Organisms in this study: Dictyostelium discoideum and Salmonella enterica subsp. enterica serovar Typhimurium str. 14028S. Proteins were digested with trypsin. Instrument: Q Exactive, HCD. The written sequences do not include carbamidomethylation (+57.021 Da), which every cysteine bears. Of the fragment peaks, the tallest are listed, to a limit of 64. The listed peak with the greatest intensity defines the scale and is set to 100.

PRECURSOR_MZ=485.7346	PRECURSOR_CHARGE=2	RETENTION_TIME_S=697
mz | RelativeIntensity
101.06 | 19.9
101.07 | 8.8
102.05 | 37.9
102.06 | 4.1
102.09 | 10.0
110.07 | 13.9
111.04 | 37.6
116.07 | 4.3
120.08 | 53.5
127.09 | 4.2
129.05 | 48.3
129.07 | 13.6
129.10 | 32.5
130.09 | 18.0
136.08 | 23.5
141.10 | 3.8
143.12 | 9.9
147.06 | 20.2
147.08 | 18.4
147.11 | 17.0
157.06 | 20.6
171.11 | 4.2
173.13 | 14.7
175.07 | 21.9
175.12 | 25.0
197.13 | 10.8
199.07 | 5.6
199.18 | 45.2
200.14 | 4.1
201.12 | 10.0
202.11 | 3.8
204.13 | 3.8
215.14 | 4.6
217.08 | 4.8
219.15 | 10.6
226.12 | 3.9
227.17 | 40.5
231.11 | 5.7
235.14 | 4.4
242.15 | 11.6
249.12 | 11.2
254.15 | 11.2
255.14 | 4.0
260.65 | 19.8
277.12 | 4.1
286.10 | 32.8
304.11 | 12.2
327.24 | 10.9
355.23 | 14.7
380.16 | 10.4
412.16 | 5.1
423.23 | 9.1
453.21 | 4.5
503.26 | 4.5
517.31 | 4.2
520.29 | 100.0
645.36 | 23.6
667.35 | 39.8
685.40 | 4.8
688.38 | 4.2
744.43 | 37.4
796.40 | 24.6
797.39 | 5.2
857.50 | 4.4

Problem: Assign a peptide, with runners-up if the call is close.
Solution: SSEFPFTR 99%

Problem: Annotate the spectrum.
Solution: 102.05 imm E; 120.08 imm F; 147.08 a2; 157.06 b2-H2O; 175.07 b2; 175.12 y1; 260.65 y4^2; 286.10 b3-H2O; 304.11 b3; 423.23 y3; 503.26 y4-NH3; 520.29 y4; 667.35 y5; 796.40 y6

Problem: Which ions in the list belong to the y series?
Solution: y1, y3, y4, y5 and y6.

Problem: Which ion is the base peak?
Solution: The signal at m/z 520.29 corresponds to y4, namely the last 4 residues (PFTR), charge 1+.

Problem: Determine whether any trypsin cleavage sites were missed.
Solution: None.